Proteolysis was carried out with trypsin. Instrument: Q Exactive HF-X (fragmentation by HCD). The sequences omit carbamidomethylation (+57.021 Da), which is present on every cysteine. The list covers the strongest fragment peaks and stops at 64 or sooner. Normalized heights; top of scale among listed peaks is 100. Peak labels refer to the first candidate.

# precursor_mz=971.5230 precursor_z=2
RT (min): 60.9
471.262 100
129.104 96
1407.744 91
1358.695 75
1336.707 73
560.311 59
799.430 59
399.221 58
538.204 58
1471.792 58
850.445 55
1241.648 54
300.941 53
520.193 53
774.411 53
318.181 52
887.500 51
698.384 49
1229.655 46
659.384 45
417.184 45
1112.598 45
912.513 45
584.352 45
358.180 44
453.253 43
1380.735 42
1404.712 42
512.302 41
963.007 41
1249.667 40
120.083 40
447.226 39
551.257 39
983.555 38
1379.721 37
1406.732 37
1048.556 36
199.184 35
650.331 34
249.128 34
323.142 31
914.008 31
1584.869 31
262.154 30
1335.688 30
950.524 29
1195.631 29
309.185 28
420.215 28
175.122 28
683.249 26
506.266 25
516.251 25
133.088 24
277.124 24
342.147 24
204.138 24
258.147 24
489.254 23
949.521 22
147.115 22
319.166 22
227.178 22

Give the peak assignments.
147.115 = y1, 204.138 = y2, 318.181 = y3, 447.226 = y4, 560.311 = y5, 659.384 = y6, 774.411 = y7, 887.500 = y8, 1229.655 = y11, 1358.695 = y12, 1471.792 = y13, 1584.869 = y14, 914.008 = y16^2, 358.180 = b3, 471.262 = b4, 584.352 = b5, 129.104 = y1-18, 983.555 = y9-17, 453.253 = b4-18, 963.007 = p-17^2

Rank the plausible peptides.
DNKLIENDIIDVLENGK
How sure: 99%
Probably co-isolated: EFTGVASGELVSIVMTGDK (2+, m/z 970.50): 277.124 = b2, 319.166 = y3, 420.215 = y4, 551.257 = y5, 650.331 = y6, 850.445 = y8, 949.521 = y9, 1406.732 = y14